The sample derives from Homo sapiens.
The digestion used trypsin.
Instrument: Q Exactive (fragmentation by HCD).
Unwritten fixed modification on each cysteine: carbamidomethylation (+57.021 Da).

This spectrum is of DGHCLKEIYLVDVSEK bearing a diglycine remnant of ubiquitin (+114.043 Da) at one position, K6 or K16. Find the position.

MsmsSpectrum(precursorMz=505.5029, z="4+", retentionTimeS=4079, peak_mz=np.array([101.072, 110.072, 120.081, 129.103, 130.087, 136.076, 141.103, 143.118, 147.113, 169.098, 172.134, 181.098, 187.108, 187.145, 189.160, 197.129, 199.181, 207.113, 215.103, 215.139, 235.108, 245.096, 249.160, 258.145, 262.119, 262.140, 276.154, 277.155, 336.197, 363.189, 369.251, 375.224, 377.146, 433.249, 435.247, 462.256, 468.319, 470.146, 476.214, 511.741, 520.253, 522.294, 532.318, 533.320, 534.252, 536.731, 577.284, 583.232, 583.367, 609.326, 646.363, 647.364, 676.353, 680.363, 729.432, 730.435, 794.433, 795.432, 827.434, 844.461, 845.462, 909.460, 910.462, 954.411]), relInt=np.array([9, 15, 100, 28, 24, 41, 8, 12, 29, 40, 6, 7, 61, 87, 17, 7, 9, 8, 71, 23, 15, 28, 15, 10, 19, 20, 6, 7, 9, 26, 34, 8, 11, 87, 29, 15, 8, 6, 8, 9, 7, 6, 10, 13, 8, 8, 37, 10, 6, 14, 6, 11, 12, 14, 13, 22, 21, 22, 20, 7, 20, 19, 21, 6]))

The ion evidence from y1 at 147.113, y3 at 363.189 and y5 at 577.284 matches a modified K6 and not a modification on K16. Result: site K6, DGHCLK(gg)EIYLVDVSEK.

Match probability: 99%
Peak labels: 147.113 -> y1 | 276.154 -> y2 | 363.189 -> y3 | 462.256 -> y4 | 577.284 -> y5 | 676.353 -> y6 | 470.146 -> b4 | 583.232 -> b5 | 954.411 -> b7 | 534.252 -> b8²⁺ | 129.103 -> y1-H2O | 130.087 -> y1-NH3 | 258.145 -> y2-H2O | 110.072 -> immonium H | 136.076 -> immonium Y